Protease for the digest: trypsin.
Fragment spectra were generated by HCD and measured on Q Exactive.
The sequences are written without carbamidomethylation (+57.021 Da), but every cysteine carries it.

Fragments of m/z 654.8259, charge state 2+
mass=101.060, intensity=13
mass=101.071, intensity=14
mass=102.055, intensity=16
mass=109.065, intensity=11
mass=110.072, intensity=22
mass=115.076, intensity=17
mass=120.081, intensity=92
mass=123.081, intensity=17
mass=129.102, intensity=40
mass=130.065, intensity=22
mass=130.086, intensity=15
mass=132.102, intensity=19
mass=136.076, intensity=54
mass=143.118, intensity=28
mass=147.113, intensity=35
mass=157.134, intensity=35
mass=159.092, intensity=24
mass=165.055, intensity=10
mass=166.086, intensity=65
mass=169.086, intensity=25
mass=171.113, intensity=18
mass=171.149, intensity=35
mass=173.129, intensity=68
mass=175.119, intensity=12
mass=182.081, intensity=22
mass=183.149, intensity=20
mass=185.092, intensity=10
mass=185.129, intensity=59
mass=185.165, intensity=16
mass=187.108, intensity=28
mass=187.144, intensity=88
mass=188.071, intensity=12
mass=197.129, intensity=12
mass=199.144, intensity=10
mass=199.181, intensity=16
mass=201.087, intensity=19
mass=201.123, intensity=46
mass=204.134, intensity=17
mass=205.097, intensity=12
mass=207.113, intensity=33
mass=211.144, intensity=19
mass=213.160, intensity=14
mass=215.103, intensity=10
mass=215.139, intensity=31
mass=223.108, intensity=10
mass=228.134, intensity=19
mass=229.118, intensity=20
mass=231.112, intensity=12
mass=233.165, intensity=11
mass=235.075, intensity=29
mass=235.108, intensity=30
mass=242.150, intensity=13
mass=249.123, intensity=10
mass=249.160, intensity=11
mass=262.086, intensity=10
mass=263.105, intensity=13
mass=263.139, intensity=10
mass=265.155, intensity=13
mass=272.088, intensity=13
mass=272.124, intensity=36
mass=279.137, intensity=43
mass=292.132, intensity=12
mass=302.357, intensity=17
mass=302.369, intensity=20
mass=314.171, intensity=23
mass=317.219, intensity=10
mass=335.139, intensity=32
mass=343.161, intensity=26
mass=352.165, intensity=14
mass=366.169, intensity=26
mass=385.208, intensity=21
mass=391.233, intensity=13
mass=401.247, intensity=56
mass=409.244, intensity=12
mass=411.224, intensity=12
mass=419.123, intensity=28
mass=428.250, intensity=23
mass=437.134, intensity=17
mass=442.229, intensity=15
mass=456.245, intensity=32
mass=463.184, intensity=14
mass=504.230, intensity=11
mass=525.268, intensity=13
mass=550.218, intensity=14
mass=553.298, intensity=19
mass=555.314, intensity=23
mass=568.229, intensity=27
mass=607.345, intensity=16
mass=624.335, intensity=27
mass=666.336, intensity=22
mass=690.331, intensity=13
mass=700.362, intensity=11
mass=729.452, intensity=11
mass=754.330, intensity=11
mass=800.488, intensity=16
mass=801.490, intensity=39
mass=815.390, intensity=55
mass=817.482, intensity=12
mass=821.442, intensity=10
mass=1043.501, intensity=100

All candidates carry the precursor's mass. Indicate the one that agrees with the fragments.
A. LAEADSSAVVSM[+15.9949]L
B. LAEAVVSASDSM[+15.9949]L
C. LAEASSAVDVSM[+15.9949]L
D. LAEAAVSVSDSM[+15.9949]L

D, which is LAEAAVSVSDSM[+15.9949]L.

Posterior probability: 0.90
Fragment matches: imm E = 102.06, y1 = 132.10, a2 = 157.13, b2 = 185.13, y2-64 = 215.14, y2 = 279.14, b3 = 314.17, y3 = 366.17, b4 = 385.21, a5 = 428.25, b5 = 456.25, y4-18 = 463.18, y5-64 = 504.23, y5-18 = 550.22, b6 = 555.31, y5 = 568.23, b7-18 = 624.34, y7-64 = 690.33, y7 = 754.33